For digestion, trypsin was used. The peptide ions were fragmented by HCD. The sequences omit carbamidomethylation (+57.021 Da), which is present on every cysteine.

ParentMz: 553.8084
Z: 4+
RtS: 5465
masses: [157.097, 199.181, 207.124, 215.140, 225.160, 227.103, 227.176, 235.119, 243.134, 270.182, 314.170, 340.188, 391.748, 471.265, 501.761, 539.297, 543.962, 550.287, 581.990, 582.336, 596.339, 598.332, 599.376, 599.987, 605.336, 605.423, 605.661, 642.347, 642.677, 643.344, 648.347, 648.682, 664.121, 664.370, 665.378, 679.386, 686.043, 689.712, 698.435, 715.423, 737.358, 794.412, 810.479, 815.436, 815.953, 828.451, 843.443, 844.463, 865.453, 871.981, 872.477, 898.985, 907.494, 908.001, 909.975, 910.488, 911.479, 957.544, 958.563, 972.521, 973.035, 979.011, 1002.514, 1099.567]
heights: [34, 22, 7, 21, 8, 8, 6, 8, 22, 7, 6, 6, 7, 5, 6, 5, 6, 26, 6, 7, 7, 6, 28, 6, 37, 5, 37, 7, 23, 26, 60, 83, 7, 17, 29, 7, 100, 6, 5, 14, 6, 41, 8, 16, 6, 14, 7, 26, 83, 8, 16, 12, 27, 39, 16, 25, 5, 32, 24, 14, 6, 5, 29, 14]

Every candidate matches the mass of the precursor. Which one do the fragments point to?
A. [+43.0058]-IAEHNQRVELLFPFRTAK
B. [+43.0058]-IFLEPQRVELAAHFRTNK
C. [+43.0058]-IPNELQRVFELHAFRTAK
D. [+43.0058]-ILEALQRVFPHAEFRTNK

Option: D; peptide: [+43.0058]-ILEALQRVFPHAEFRTNK.

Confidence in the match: 99%
Interpreted peaks: y17+++ (686.04), y16+++ iso1 (648.68), y7 (865.45), y16+++ (648.35), y6 (794.41), y15++ iso1 (908.00), y15+++ (605.34), b1 (157.10), y8 (1002.51), y5 (665.38), y15++ (907.49), y9++ (550.29), int LE (243.13), int LE-CO (215.14), y14++ iso1 (872.48), y13++ (815.44), y9 (1099.57), y15-NH3++ (898.99), int PH (235.12), y14++ (871.98), int PH-CO (207.12), b2 (270.18), y8++ (501.76), y13+++ (543.96), int LEA (314.17)